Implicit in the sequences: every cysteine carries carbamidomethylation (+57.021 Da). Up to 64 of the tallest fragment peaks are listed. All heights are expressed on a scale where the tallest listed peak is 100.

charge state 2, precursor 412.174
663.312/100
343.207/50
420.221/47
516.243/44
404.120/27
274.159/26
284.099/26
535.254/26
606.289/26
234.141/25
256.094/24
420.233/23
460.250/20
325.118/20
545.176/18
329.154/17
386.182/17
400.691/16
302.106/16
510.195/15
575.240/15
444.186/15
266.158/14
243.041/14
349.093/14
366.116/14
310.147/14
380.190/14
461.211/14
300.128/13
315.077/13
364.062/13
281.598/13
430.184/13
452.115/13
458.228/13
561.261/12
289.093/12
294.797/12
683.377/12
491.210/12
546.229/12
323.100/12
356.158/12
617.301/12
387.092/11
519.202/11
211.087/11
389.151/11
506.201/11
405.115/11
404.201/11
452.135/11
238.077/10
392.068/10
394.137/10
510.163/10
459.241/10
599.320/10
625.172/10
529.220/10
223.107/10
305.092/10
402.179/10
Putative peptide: CGADWSK (confident)
Modified residues: only the fixed ones
Share of listed intensity explained: 24%
Protein match: Ferrochelatase (hemH, B8GW40)
Species: Caulobacter vibrioides
Fragment assignments:
y(2)	234.141
b(3)	289.093
b(4)	404.120
y(3)	420.221
y(4)	535.254
y(5)	606.289
y(6)	663.312

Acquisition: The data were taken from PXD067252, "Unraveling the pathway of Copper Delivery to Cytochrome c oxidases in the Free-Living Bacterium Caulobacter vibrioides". Sample from Caulobacter vibrioides NA1000. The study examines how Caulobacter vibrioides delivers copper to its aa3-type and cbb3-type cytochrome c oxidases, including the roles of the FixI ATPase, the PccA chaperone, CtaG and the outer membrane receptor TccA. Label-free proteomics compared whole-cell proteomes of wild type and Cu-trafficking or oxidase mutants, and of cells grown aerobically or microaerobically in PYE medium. Recorded for this sample: strain: NA1000; material: whole cells. Protein digestion was performed with trypsin. The instrument in this experiment was timsTOF Pro.